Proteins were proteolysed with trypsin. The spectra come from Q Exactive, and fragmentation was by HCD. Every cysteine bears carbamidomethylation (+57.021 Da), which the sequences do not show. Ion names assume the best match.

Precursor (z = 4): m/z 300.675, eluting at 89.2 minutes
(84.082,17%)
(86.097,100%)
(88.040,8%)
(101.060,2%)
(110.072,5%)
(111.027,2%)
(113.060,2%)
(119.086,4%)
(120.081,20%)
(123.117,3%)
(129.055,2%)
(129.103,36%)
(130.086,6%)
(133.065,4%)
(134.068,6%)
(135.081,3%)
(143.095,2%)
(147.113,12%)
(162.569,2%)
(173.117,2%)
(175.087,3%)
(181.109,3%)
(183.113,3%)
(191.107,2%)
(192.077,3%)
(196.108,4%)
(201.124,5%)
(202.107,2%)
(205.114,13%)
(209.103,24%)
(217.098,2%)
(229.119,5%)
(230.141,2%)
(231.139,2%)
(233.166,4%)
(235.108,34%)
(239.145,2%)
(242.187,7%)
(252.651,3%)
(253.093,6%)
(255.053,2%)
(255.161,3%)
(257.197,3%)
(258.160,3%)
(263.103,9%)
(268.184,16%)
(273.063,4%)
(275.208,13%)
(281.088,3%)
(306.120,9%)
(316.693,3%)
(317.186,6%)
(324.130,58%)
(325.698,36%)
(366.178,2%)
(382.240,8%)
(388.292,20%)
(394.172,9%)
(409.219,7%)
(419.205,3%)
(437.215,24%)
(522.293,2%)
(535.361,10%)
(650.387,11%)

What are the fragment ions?
Imm-L/I 86.097 | b3+ 324.130 | y5++ 325.698 | y1-H2O+ 129.103 | N(deam)F-CO internal 235.108 | b4+ 437.215 | b2+ 209.103 | Imm-F 120.081 | y3+ 388.292 | Imm-K-NH3 84.082 | y4++ 268.184 | y2+ 275.208 | y1+ 147.113 | y5+ 650.387 | y4+ 535.361 | b3-H2O+ 306.120 | N(deam)F internal 263.103 | Imm-D 88.040 | y6++ 382.240 | IK internal 242.187 | a4+ 409.219 | HD internal 253.093 | y1-NH3+ 130.086 | y5-NH3++ 317.186 | Imm-H 110.072 | DL-CO internal 201.124 | DL internal 229.119 | y2-H2O+ 257.197 | a2+ 181.109 | y6+++ 255.161 | b4-H2O+ 419.205 | HDL internal 366.178 | b3++ 162.569

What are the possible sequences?
1. AHDLLN(deam)FIKK, probability 99%